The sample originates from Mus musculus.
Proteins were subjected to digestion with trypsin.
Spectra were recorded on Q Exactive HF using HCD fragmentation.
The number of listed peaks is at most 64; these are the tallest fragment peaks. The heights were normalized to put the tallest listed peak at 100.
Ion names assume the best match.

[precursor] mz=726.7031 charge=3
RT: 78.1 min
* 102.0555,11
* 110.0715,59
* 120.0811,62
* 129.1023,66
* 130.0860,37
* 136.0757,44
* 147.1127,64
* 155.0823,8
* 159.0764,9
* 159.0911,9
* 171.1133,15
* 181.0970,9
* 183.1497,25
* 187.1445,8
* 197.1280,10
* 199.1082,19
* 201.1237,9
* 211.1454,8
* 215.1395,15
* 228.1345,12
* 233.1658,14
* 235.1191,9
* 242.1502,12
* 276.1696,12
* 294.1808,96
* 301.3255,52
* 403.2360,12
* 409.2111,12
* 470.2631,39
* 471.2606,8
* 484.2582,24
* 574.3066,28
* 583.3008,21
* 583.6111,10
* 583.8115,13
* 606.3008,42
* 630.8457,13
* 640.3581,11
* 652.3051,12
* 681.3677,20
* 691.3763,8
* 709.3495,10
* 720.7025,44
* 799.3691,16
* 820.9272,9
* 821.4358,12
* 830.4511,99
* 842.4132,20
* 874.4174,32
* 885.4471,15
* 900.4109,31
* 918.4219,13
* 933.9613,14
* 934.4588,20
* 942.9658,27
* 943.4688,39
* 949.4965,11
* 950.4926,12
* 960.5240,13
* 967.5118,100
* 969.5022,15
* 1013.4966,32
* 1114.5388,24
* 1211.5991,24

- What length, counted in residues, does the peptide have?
  Number of residues: 18.

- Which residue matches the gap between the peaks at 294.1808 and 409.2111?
  The two peaks differ by 115.0303; this matches aspartate (D), residue mass 115.0269.

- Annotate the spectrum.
  y1 +K = 147.1127; y2 +F = 294.1808; y3 +D = 409.2111; y5 +NE = 652.3051; y6 +F = 799.3691; y7 +T = 900.4109; y8 +L = 1013.4966; y9 +T = 1114.5388; y10 +P = 1211.5991; y10++ = 606.3008; b7 = 830.4511; b8 +H = 967.5118; b8++ = 484.2582; b10++ +PT = 583.3008; b14++ = 820.9272; b15++ +E = 885.4471; b16++ +D = 942.9658; y1-H2O = 129.1023; y1-NH3 = 130.0860; y2-H2O = 276.1696; b8-H2O = 949.4965; b8-NH3 = 950.4926; b10-H2O++ = 574.3066; b11-H2O++ = 630.8457; b12-H2O++ = 681.3677; b16-H2O++ = 933.9613; b16-NH3++ = 934.4588; a2 = 233.1658; prec-H2O+++ = 720.7025; internal PT-CO = 171.1133; internal PT-H2O = 181.0970; internal TL-CO = 187.1445; internal TL-H2O = 197.1280; internal PT = 199.1082; internal TL = 215.1395; internal LN = 228.1345; internal HP = 235.1191; imm E = 102.0555; imm H = 110.0715; imm F = 120.0811; b14++ isotope = 821.4358; b16++ isotope = 943.4688

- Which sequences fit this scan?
  1. FLNRIADHPTLTFNEDFK (confidence 0.99)

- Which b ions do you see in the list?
  b7, b8, b10, b14, b15 and b16.